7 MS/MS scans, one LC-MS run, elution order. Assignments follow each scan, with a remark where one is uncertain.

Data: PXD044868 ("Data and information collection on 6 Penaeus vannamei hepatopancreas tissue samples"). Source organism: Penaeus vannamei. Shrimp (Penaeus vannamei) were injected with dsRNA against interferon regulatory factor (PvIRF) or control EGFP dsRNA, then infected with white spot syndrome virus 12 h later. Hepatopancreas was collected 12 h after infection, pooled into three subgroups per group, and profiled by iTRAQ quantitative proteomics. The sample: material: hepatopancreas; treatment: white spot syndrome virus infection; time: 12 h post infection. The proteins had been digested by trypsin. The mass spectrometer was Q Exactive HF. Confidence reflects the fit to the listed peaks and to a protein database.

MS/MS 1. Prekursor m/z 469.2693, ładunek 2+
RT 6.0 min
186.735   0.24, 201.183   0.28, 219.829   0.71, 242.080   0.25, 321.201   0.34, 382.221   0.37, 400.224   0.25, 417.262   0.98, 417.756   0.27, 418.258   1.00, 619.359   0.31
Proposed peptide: unknown

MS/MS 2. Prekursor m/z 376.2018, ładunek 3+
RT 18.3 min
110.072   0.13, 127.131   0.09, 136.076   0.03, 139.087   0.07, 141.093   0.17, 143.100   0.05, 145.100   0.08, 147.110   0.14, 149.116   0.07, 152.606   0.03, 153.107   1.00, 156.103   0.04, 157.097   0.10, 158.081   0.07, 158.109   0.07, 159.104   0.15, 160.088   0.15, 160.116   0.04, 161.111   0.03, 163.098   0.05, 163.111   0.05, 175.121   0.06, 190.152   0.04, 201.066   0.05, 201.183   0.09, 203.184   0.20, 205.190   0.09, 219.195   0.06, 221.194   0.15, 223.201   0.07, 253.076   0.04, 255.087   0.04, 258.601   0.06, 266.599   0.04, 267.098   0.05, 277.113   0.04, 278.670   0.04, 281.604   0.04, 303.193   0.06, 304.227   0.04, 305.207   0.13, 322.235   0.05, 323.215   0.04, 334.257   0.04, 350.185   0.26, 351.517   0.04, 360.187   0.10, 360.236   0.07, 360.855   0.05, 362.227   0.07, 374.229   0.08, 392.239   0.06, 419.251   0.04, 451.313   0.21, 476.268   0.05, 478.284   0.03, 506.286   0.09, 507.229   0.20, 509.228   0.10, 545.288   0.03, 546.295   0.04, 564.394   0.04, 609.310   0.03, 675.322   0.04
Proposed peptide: unidentified

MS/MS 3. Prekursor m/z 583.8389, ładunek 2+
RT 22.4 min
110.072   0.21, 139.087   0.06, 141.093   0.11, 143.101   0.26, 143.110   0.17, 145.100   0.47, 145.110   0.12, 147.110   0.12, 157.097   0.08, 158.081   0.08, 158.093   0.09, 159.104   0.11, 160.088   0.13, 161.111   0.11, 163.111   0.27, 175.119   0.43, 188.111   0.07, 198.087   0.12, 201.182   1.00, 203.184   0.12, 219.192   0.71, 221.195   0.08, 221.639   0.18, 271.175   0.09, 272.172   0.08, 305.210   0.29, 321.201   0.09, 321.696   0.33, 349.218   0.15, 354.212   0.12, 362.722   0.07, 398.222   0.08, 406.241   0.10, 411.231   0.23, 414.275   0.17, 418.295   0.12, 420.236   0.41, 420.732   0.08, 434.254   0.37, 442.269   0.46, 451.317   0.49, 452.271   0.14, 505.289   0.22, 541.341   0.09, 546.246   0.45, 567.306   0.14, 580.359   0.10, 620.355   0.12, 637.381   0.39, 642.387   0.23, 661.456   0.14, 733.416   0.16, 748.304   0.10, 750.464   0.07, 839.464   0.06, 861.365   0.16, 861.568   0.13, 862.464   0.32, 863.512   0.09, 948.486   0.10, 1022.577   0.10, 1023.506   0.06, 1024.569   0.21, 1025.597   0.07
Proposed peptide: (itraq8)-ESASTVIR
Confidence in the match: very weak
Next best: nothing close
Peak identities:
110.072   0.21 (?), 139.087   0.06 (?), 141.093   0.11 (?), 143.101   0.26 (?), 143.110   0.17 (?), 145.100   0.47 (?), 145.110   0.12 (?), 147.110   0.12 (?), 157.097   0.08 (?), 158.081   0.08 (?), 158.093   0.09 (y1-NH3), 159.104   0.11 (?), 160.088   0.13 (?), 161.111   0.11 (?), 163.111   0.27 (?), 175.119   0.43 (y1), 188.111   0.07 (?), 198.087   0.12 (?), 201.182   1.00 (?), 203.184   0.12 (?), 219.192   0.71 (?), 221.195   0.08 (?), 221.639   0.18 (?), 271.175   0.09 (y2-NH3), 272.172   0.08 (?), 305.210   0.29 (whole tag), 321.201   0.09 (?), 321.696   0.33 (?), 349.218   0.15 (?), 354.212   0.12 (?), 362.722   0.07 (?), 398.222   0.08 (?), 406.241   0.10 (?), 411.231   0.23 (?), 414.275   0.17 (?), 418.295   0.12 (?), 420.236   0.41 (?), 420.732   0.08 (?), 434.254   0.37 (b1), 442.269   0.46 (?), 451.317   0.49 (?), 452.271   0.14 (?), 505.289   0.22 (?), 541.341   0.09 (?), 546.246   0.45 (?), 567.306   0.14 (?), 580.359   0.10 (?), 620.355   0.12 (?), 637.381   0.39 (?), 642.387   0.23 (?), 661.456   0.14 (?), 733.416   0.16 (y7), 748.304   0.10 (?), 750.464   0.07 (?), 839.464   0.06 (?), 861.365   0.16 (?), 861.568   0.13 (?), 862.464   0.32 (?), 863.512   0.09 (?), 948.486   0.10 (?), 1022.577   0.10 (?), 1023.506   0.06 (?), 1024.569   0.21 (?), 1025.597   0.07 (?)

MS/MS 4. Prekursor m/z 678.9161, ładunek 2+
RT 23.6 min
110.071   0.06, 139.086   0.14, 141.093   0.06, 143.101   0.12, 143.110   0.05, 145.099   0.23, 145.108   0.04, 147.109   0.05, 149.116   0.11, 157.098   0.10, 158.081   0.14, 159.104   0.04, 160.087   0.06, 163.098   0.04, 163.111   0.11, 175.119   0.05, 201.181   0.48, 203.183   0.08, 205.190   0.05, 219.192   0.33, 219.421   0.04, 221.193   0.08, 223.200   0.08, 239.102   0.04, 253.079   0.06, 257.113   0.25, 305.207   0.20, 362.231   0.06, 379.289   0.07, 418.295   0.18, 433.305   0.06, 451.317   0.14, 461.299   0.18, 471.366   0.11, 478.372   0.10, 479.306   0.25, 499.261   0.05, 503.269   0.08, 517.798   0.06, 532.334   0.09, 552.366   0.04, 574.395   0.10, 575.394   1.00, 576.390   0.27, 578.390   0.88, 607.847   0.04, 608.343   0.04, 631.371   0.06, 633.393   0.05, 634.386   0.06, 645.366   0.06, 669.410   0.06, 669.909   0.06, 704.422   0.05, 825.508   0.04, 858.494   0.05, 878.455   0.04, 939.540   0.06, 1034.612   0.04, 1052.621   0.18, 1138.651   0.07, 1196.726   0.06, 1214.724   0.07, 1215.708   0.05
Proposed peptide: (itraq8)-LNTATTK(itraq8)
Confidence in the match: strong
Next best: nothing close
Molecular formula: C45[13C]14H105N15[15N]2O18
Theoretical neutral mass: 1355.8234 Da
Matched intensity: 9%
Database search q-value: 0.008
Peak identities:
110.071   0.06 (?), 139.086   0.14 (?), 141.093   0.06 (?), 143.101   0.12 (?), 143.110   0.05 (?), 145.099   0.23 (?), 145.108   0.04 (?), 147.109   0.05 (?), 149.116   0.11 (?), 157.098   0.10 (?), 158.081   0.14 (?), 159.104   0.04 (?), 160.087   0.06 (?), 163.098   0.04 (?), 163.111   0.11 (?), 175.119   0.05 (?), 201.181   0.48 (?), 203.183   0.08 (?), 205.190   0.05 (?), 219.192   0.33 (?), 219.421   0.04 (?), 221.193   0.08 (?), 223.200   0.08 (?), 239.102   0.04 (?), 253.079   0.06 (?), 257.113   0.25 (?), 305.207   0.20 (?), 362.231   0.06 (?), 379.289   0.07 (?), 418.295   0.18 (b1), 433.305   0.06 (y1-H2O), 451.317   0.14 (y1), 461.299   0.18 (?), 471.366   0.11 (?), 478.372   0.10 (?), 479.306   0.25 (?), 499.261   0.05 (?), 503.269   0.08 (?), 517.798   0.06 (?), 532.334   0.09 (b2), 552.366   0.04 (y2), 574.395   0.10 (?), 575.394   1.00 (?), 576.390   0.27 (?), 578.390   0.88 (?), 607.847   0.04 (?), 608.343   0.04 (?), 631.371   0.06 (?), 633.393   0.05 (b3), 634.386   0.06 (?), 645.366   0.06 (?), 669.410   0.06 (?), 669.909   0.06 (precursor-H2O^2+), 704.422   0.05 (b4), 825.508   0.04 (?), 858.494   0.05 (?), 878.455   0.04 (?), 939.540   0.06 (y6), 1034.612   0.04 (?), 1052.621   0.18 (?), 1138.651   0.07 (?), 1196.726   0.06 (?), 1214.724   0.07 (?), 1215.708   0.05 (?)

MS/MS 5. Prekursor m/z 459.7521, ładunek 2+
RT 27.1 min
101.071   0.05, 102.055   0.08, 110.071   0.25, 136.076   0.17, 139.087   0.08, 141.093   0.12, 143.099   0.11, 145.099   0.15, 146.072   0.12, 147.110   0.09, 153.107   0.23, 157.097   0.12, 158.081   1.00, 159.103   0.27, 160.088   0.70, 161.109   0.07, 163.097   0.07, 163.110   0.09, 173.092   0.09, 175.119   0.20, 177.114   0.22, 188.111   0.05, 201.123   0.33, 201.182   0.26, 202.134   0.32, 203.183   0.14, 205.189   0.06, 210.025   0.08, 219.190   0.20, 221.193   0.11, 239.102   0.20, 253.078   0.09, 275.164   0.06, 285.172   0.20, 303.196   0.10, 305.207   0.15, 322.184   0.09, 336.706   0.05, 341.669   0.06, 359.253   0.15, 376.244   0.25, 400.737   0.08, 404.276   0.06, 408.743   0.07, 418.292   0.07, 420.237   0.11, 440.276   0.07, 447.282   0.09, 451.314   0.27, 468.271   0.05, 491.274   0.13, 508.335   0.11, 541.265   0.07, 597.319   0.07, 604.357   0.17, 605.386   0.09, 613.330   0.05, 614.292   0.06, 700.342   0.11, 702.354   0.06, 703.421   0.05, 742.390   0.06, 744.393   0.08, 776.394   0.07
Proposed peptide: unknown

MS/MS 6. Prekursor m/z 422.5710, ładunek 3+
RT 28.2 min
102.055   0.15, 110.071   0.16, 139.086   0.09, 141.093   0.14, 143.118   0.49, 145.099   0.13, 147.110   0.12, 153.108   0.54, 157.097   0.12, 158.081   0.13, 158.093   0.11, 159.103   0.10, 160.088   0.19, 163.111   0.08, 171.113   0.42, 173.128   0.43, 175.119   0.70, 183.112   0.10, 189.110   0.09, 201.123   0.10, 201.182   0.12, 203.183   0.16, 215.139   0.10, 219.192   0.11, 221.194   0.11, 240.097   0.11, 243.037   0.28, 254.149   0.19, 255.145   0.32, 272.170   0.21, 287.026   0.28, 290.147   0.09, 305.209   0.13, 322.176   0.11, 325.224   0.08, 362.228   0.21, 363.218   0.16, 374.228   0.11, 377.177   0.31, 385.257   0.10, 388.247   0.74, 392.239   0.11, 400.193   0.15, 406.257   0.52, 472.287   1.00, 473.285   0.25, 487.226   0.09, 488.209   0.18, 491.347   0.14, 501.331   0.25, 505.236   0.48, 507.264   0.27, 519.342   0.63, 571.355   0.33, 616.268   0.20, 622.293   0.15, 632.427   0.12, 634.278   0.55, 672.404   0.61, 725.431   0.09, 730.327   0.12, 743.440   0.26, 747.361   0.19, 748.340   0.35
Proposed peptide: (itraq8)-TLLEQSDR
Confidence in the match: very strong
Next best: nothing close
Molecular formula: C46[13C]7H92N15[15N]O19
Theoretical neutral mass: 1264.6930 Da
Matched intensity: 30%
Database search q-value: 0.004
Peak identities:
102.055   0.15 (imm. E), 110.071   0.16 (?), 139.086   0.09 (?), 141.093   0.14 (?), 143.118   0.49 (?), 145.099   0.13 (?), 147.110   0.12 (?), 153.108   0.54 (?), 157.097   0.12 (?), 158.081   0.13 (?), 158.093   0.11 (y1-NH3), 159.103   0.10 (?), 160.088   0.19 (?), 163.111   0.08 (?), 171.113   0.42 (?), 173.128   0.43 (?), 175.119   0.70 (y1), 183.112   0.10 (?), 189.110   0.09 (?), 201.123   0.10 (?), 201.182   0.12 (?), 203.183   0.16 (?), 215.139   0.10 (?), 219.192   0.11 (?), 221.194   0.11 (?), 240.097   0.11 (?), 243.037   0.28 (?), 254.149   0.19 (?), 255.145   0.32 (?), 272.170   0.21 (?), 287.026   0.28 (?), 290.147   0.09 (y2), 305.209   0.13 (?), 322.176   0.11 (?), 325.224   0.08 (?), 362.228   0.21 (?), 363.218   0.16 (?), 374.228   0.11 (?), 377.177   0.31 (y3), 385.257   0.10 (?), 388.247   0.74 (?), 392.239   0.11 (?), 400.193   0.15 (?), 406.257   0.52 (b1), 472.287   1.00 (?), 473.285   0.25 (?), 487.226   0.09 (y4-H2O), 488.209   0.18 (y4-NH3), 491.347   0.14 (a2), 501.331   0.25 (b2-H2O), 505.236   0.48 (y4), 507.264   0.27 (?), 519.342   0.63 (b2), 571.355   0.33 (?), 616.268   0.20 (y5-H2O), 622.293   0.15 (?), 632.427   0.12 (b3), 634.278   0.55 (y5), 672.404   0.61 (?), 725.431   0.09 (?), 730.327   0.12 (?), 743.440   0.26 (?), 747.361   0.19 (y6), 748.340   0.35 (?)

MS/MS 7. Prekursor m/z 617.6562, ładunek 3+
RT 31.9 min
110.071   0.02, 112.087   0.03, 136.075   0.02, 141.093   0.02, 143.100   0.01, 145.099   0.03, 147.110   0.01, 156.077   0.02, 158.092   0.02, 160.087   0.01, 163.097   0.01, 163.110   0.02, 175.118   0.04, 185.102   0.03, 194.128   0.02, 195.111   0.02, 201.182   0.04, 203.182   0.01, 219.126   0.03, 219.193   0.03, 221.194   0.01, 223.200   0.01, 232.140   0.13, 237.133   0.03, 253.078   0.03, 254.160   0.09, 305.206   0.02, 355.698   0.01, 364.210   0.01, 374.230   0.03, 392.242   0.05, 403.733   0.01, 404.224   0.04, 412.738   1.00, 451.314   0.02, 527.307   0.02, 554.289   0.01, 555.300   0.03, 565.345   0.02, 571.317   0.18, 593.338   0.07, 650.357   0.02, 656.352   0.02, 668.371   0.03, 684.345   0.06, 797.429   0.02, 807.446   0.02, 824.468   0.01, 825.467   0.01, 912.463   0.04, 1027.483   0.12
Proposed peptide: (itraq8)-SYEIDDPRPLEGR
Confidence in the match: very strong
Next best: nothing close
Molecular formula: C73[13C]7H127N22[15N]O27
Theoretical neutral mass: 1849.9477 Da
Matched intensity: 79%
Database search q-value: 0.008
Peak identities:
110.071   0.02 (?), 112.087   0.03 (imm. R-NH3), 136.075   0.02 (imm. Y), 141.093   0.02 (?), 143.100   0.01 (?), 145.099   0.03 (?), 147.110   0.01 (?), 156.077   0.02 (?), 158.092   0.02 (y1-NH3), 160.087   0.01 (?), 163.097   0.01 (?), 163.110   0.02 (?), 175.118   0.04 (y1), 185.102   0.03 (?), 194.128   0.02 (?), 195.111   0.02 (?), 201.182   0.04 (?), 203.182   0.01 (?), 219.126   0.03 (?), 219.193   0.03 (?), 221.194   0.01 (?), 223.200   0.01 (?), 232.140   0.13 (y2), 237.133   0.03 (?), 253.078   0.03 (?), 254.160   0.09 (int. PR), 305.206   0.02 (?), 355.698   0.01 (y6-NH3^2+), 364.210   0.01 (y6^2+), 374.230   0.03 (?), 392.242   0.05 (b1), 403.733   0.01 (y7-H2O^2+), 404.224   0.04 (y7-NH3^2+), 412.738   1.00 (y7^2+), 451.314   0.02 (?), 527.307   0.02 (a2), 554.289   0.01 (y5-NH3), 555.300   0.03 (b2), 565.345   0.02 (?), 571.317   0.18 (y5), 593.338   0.07 (int. PRPLE), 650.357   0.02 (int. PRPLEG), 656.352   0.02 (a3), 668.371   0.03 (?), 684.345   0.06 (b3), 797.429   0.02 (b4), 807.446   0.02 (y7-NH3), 824.468   0.01 (y7), 825.467   0.01 (?), 912.463   0.04 (b5), 1027.483   0.12 (b6)